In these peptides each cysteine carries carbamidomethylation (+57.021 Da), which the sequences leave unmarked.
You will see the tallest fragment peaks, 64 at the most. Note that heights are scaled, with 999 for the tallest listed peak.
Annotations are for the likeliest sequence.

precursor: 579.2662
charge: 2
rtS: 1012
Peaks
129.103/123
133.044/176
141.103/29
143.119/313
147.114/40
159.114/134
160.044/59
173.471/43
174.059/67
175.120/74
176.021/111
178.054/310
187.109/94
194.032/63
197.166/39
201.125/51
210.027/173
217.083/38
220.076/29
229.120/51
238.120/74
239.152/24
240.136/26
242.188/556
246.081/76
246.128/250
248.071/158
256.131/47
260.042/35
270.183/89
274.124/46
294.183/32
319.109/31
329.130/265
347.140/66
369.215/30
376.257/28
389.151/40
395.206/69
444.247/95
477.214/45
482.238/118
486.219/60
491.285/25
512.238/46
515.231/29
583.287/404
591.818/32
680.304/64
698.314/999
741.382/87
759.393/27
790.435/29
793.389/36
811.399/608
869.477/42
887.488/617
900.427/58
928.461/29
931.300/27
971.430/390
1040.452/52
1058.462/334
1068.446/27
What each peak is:
175.120: y1 +R
395.206: y3 +GY
482.238: y4 +S
583.287: y5 +T
698.314: y6 +D
811.399: y7 +I
971.430: y8 +C
486.219: y8^2+
1058.462: y9 +S
187.109: b2 +VS
347.140: b3 +C
680.304: y6-H2O
793.389: y7-H2O
477.214: y8-H2O^2+
1040.452: y9-H2O
329.130: b3-H2O
159.114: a2
201.125: int ID-CO
217.083: int DT
220.076: int SC-CO
229.120: int ID
246.128: int CI-CO
248.071: int SC
274.124: int CI
389.151: int CID
133.044: imm(C(cam))
ID: VSCIDTSGYR [0.99]
Mods: only the fixed ones
Formula: C47H76N14O18S
Theoretical neutral mass: 1156.5183 Da
Mass error: -0.4 ppm
Intensity explained: 56%
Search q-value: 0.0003
Protein's organism: Kuenenia stuttgartiensis
Measured neutral mass: 1156.518 Da
Stretches of unproven order: G8-Y9

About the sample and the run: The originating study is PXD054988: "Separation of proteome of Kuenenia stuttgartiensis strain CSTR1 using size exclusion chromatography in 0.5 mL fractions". The sample was obtained from Candidatus Kuenenia stuttgartensis. Proteins were cut into peptides with trypsin. Instrument and fragmentation method: Orbitrap Fusion, HCD.